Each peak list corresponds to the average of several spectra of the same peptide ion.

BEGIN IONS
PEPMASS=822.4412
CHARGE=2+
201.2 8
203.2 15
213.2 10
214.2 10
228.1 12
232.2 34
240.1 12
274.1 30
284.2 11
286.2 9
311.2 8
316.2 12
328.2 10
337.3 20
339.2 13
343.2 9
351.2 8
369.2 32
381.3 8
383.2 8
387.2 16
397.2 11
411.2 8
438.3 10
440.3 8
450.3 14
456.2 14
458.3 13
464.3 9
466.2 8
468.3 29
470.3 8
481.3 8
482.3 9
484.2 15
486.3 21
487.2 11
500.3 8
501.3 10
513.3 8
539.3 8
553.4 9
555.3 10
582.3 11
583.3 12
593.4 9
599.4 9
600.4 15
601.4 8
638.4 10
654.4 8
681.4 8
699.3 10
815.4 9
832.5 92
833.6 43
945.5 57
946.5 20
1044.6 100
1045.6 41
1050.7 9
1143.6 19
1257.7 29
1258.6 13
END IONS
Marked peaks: 1044.6 -> y_10 | 832.5 -> y_8 | 945.5 -> y_9 | 833.6 -> y_8 iso1 | 1045.6 -> y_10 iso1 | 232.2 -> y_2 | 369.2 -> b_4-H2O | 274.1 -> b_3 | 1257.7 -> y_12 | 946.5 -> y_9 iso1 | 1143.6 -> y_11 | 387.2 -> b_4 | 484.2 -> b_5-NH3 | 600.4 -> b_6 | 1258.6 -> y_12 iso1 | 583.3 -> b_6-NH3 | 582.3 -> b_6-H2O | 501.3 -> b_5 | 214.2 -> y_2-H2O | 699.3 -> b_7 | 593.4 -> y_5 | 815.4 -> y_8-NH3 | 681.4 -> b_7-H2O
Candidate peptides: {"SGEINVVIPAAVFDGR": "99%"}
Modifications: none; Calculated monoisotopic mass: 1642.8679 Da; From protein: Uncharacterized protein YdeI (ydeI, P31130); Residues: 85-100; Taxon: Escherichia coli

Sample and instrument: Source organism: Escherichia coli. The fragmentation method was HCD. Fragment tolerance: 0.5 m/z.